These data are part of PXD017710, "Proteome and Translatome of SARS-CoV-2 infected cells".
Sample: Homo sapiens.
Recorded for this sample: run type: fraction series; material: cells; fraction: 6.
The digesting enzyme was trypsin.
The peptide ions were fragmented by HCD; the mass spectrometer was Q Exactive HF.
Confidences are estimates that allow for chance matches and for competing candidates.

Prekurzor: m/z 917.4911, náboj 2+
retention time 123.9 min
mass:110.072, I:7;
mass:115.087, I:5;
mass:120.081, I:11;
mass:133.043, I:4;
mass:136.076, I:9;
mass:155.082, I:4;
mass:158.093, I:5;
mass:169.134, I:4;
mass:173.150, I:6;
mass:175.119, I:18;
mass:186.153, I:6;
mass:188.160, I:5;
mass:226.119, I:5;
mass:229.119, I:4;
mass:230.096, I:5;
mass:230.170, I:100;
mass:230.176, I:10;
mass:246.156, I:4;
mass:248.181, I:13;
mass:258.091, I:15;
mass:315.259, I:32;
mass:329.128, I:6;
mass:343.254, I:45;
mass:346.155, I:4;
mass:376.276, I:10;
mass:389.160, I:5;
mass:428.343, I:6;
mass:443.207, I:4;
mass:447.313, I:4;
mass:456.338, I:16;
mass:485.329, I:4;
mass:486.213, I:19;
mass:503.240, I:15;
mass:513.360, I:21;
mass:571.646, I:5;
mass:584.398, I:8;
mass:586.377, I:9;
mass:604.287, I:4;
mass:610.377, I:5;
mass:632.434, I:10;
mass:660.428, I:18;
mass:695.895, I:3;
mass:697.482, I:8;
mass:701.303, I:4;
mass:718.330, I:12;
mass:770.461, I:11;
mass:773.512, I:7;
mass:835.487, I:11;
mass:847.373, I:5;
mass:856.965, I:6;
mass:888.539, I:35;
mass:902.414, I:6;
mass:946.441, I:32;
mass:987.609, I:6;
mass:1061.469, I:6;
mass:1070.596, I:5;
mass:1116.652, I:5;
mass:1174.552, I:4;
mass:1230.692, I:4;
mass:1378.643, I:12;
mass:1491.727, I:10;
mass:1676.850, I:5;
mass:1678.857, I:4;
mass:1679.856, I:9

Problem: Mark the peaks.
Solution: 175.119 y1 +R | 246.156 y2 +A | 503.240 y4 +PC[+57.0215] | 604.287 y5 +T | 718.330 y6 +N | 847.373 y7 +E | 946.441 y8 +V | 1061.469 y9 +D | 1174.552 y10 +L | 1378.643 y12 +GF | 1491.727 y13 +L | 343.254 b1 +[+229.1629]-L | 456.338 b2 +L | 513.360 b3 +G | 660.428 b4 +F | 773.512 b5 +L | 888.539 b6 +D | 987.609 b7 +V | 1116.652 b8 +E | 1230.692 b9 +N | 158.093 y1-17 | 389.160 y3-17 | 486.213 y4-17 | 701.303 y6-17 | 315.259 a1 | 428.343 a2 | 632.434 a4 | 229.119 int. LD | 230.096 int. PC[+57.0215]-28 | 258.091 int. PC[+57.0215] | 329.128 int. PC[+57.0215]A | 120.081 imm F | 133.043 imm C(cam) | 230.170 intact tag

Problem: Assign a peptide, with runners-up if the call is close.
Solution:
1. [+229.1629]-LLGFLDVENTPC[+57.0215]AR - 99%

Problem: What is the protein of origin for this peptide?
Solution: Cytochrome c oxidase assembly protein COX20, mitochondrial (COX20, Q5RI15), residues 18 to 31.

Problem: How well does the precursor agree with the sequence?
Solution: Calculation gives m/z 917.4902, hence an error of +1.0 ppm.

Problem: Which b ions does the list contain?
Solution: b1, b2, b3, b4, b5, b6, b7, b8 and b9.